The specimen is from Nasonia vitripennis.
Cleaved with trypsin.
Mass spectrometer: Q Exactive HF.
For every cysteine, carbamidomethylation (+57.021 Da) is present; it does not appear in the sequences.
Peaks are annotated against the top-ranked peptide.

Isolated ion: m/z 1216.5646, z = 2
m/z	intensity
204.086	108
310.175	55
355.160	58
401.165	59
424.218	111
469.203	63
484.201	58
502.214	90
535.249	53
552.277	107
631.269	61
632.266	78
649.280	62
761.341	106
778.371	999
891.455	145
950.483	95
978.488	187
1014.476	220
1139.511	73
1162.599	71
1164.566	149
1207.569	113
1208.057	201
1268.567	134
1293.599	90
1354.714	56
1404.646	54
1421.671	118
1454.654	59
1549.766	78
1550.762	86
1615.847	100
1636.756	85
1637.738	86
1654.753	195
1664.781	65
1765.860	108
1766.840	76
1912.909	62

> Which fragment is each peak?
310.175 → y2 +YK
424.218 → y3 +N
552.277 → y4 +Q
778.371 → y6 +PE
891.455 → y7 +L
978.488 → y8 +S
1164.566 → y9 +W
1293.599 → y10 +E
1421.671 → y11 +Q
1549.766 → y12 +K
1664.781 → y13 +D
1765.860 → y14 +T
1912.909 → y15 +F
1139.511 → b10
1268.567 → b11 +E
1454.654 → b12 +W
1654.753 → b14 +SL
535.249 → y4-NH3
761.341 → y6-NH3
1404.646 → y11-NH3
401.165 → b4-H2O
502.214 → b5-H2O
649.280 → b6-H2O
1636.756 → b14-H2O
1637.738 → b14-NH3
1207.569 → p-H2O^2
1208.057 → p-NH3^2
355.160 → internal PEQ
469.203 → internal PEQN
632.266 → internal PEQNY
1550.762 → y12 13C

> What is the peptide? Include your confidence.
DTTTTFTDKQEWSLPEQNYK
Estimated confidence: 0.99

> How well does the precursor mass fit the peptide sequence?
Calculated m/z 1216.5663 implies an error of -1.4 ppm.